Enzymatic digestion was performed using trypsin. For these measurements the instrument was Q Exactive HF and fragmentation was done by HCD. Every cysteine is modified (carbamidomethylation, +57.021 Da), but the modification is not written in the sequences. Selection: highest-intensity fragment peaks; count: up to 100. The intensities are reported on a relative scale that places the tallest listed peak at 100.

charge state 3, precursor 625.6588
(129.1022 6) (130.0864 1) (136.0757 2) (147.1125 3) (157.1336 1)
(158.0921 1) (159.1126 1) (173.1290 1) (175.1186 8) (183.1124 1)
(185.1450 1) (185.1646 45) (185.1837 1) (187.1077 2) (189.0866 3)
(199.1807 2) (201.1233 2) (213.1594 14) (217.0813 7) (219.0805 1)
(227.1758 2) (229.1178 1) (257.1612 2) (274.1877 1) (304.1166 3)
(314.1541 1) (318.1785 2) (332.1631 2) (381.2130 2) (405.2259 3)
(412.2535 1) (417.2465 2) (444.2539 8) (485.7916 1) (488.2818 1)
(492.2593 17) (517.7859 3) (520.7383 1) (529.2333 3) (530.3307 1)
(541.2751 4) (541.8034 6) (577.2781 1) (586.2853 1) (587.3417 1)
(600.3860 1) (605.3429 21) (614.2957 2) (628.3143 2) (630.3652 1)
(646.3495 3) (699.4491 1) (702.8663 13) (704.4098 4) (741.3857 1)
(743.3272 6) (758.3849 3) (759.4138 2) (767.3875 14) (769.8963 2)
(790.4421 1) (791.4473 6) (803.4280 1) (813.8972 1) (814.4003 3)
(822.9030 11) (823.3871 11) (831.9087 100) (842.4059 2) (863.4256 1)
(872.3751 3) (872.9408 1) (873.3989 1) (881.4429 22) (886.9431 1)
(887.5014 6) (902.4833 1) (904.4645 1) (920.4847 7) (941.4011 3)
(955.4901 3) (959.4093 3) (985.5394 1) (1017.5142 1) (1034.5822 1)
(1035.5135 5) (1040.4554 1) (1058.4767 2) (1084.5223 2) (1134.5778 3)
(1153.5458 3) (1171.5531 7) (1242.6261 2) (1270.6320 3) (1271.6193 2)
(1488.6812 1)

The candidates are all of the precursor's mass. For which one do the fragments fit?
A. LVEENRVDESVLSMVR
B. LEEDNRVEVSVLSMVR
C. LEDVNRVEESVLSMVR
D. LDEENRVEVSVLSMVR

Choice A, LVEENRVDESVLSMVR.

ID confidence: high
Fragment assignments: 831.9087 = y14(2+), 185.1646 = a2, 881.4429 = y15(2+), 605.3429 = y5, 492.2593 = y4, 213.1594 = b2, 767.3875 = y13(2+), 702.8663 = y12(2+), 822.9030 = y14-18(2+), 823.3871 = y14-17(2+), 175.1186 = y1, 920.4847 = y8, 217.0813 = int(ES), 1171.5531 = b10, 791.4473 = y7, 1035.5135 = y9, 704.4098 = y6, 1153.5458 = b10-18, 758.3849 = y13-18(2+), 529.2333 = int(EENR), 1134.5778 = y10, 189.0866 = int(ES-28), 955.4901 = b8, 405.2259 = y3, 1270.6320 = b11, 201.1233 = int(LS), 257.1612 = y2-17, 1084.5223 = b9, 187.1077 = int(SV), 1242.6261 = a11, 332.1631 = int(LSM), 842.4059 = b15-17(2+), 741.3857 = b6, 219.0805 = int(SM), 902.4833 = y8-18, 586.2853 = b10(2+), 274.1877 = y2, 229.1178 = int(VE), 1017.5142 = y9-18, 158.0921 = y1-17, 872.9408 = y15-17(2+), 173.1290 = int(LS-28), 183.1124 = int(LS-18), 314.1541 = int(LSM-18), 577.2781 = b10-18(2+), 159.1126 = int(SV-28), 587.3417 = y5-18